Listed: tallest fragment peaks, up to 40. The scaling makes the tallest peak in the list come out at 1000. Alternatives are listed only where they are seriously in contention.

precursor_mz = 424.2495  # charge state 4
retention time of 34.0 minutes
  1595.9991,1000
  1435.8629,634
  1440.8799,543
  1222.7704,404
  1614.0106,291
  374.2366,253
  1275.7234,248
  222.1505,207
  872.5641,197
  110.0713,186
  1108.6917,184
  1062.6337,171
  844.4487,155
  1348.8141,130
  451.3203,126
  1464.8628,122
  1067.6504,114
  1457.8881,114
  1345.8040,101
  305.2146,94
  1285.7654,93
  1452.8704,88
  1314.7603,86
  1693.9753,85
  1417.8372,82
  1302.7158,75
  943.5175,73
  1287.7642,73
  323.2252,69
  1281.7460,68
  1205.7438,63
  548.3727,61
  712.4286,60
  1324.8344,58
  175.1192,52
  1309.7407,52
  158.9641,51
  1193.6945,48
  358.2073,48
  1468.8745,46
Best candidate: (+304.21)-S(+79.97)PPRPAK(+304.21)PR
Match confidence: 90%
Not ruled out: none
PTMs: a TMTpro tag on the N-terminus, phosphorylation on S1 and a TMTpro tag on K7
Calculated monoisotopic mass: 1692.9686 Da
Mass error: +0.2 ppm
Intensity explained: 17%
Bond coverage: 3 of 8
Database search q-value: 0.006
Protein match: Myelin-associated oligodendrocyte basic protein (Mobp, Q63327)
Position in protein: 98-106
Species: Rattus norvegicus
Fragment ions:
1222.7704: y8
872.5641: y5
1108.6917: y7-17
305.2146: whole tag
1693.9753: p
1205.7438: y8-17
1324.8344: b7-98
175.1192: y1

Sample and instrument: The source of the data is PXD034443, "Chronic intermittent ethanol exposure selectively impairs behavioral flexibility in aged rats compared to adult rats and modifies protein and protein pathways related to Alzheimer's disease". The sample was taken from Rattus norvegicus. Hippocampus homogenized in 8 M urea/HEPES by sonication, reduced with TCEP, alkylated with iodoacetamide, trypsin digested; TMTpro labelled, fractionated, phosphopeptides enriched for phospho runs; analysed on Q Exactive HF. Sample details: material: hippocampus; time: young adult (8 weeks old at start); tmt mix: ethanol gavage and water gavage rats; fraction: 2. The proteins had been digested by trypsin. Source instrument: Q Exactive HF.